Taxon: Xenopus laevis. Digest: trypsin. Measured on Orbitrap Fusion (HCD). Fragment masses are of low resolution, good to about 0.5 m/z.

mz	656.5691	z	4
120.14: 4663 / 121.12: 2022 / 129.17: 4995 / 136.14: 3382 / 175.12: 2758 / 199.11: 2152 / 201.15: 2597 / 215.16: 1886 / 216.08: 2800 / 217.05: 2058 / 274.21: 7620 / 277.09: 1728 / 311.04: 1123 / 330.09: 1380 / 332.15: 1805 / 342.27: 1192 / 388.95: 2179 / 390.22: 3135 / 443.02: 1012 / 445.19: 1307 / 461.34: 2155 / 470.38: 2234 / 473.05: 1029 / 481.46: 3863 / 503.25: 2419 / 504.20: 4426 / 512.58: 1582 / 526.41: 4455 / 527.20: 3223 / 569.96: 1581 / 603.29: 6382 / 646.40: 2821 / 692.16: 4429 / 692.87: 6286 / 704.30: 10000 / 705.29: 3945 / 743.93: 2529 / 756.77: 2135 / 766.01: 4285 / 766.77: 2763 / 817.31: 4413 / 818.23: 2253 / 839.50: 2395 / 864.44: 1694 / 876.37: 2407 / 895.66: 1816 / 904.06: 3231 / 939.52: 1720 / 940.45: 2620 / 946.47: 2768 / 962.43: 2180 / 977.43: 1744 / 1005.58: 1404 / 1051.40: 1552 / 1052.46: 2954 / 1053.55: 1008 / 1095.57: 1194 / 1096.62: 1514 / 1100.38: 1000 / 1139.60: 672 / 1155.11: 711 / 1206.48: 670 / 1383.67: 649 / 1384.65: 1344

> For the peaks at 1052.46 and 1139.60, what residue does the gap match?
Observed 87.14, residue mass 87.03, matched to serine (S).

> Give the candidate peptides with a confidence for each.
KTVHESQELSEDFFEITVDDVR
ID confidence: high
Lower-ranked matches: none in contention

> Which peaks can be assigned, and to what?
175.12	y1+
274.21	y2+
504.20	y4+
603.29	y5+
704.30	y6+
946.47	y8+
939.52	b8+
470.38	b8++
1052.46	b9+
1139.60	b10+
1383.67	b12+
692.16	b12++
839.50	b14++
904.06	b15++
962.43	y16-H2O++
766.01	b13++ or y19+++
817.31	y7+ or b21+++
120.14	Imm-F
705.29	y6+ iso1
1053.55	b9+ iso1

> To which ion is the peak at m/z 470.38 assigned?
mz=470.38; ion=b8++; description=the first 8 residues (KTVHESQE), charge 2+

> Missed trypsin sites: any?
1, C-terminal to K1.